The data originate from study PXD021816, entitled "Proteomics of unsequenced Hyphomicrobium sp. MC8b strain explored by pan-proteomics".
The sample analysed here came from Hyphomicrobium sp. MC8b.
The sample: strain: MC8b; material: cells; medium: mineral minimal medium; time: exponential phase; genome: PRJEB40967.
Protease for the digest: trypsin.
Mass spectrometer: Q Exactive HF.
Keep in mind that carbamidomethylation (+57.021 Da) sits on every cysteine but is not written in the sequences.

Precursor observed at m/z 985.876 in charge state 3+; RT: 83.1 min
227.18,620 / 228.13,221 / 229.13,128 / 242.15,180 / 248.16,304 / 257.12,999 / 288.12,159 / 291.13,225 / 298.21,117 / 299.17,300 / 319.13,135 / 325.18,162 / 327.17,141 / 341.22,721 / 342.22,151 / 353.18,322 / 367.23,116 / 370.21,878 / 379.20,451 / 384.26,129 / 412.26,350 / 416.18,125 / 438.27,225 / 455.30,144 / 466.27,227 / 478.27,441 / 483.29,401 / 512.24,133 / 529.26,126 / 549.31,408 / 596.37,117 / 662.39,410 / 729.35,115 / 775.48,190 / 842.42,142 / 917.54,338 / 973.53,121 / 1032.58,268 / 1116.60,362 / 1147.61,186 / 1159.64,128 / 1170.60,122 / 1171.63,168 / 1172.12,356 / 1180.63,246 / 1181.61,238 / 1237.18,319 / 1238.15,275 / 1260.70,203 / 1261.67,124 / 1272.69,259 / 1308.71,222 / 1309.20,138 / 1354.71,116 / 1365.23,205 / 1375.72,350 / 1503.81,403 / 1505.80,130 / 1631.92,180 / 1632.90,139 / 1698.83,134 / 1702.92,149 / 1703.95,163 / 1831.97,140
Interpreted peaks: nothing assigned
Proposed sequence: unknown